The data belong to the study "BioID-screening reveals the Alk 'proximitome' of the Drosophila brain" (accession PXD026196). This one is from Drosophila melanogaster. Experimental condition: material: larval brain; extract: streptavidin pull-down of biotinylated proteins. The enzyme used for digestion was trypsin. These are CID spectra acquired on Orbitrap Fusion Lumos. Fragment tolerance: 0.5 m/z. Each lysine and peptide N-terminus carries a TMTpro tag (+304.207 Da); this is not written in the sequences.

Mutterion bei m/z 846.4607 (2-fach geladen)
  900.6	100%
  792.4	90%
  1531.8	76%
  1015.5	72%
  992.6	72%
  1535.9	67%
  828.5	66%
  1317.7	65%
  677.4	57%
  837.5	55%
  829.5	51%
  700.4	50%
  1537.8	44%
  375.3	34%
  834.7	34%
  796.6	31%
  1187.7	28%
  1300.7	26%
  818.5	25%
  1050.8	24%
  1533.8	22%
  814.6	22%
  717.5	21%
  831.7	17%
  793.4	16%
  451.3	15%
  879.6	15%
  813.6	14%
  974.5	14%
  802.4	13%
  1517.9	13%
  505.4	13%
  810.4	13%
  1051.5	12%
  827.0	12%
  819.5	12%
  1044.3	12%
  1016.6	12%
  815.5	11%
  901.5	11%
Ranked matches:
- SLGDDSLPIDVTR (99%)
PTMs: only the fixed ones | Elemental formula: C66[13C]7H123N17[15N]2O26 | Monoisotopic mass: 1690.9062 Da | Precursor error: +0.4 ppm | Intensity explained: 56% | Bond coverage: 8 of 12 | From protein: Ankyrin 2, isoform U (Ank2, M9MRX4) | Taxon: Drosophila melanogaster | Residues whose order the peaks leave open: G3-D4, P8-D10, V11-T12
Fragment assignments: 900.6 y8, 792.4 b5, 1015.5 y9, 992.6 b7, 1317.7 b10, 677.4 b4, 837.5 precursor-H2O++, 700.4 y6, 375.3 y3, 1187.7 y11, 1300.7 y12, 793.4 b5 isotope, 879.6 b6, 813.6 y7, 974.5 b7-H2O, 1517.9 b12, 505.4 b2, 1016.6 y9 isotope, 901.5 y8 isotope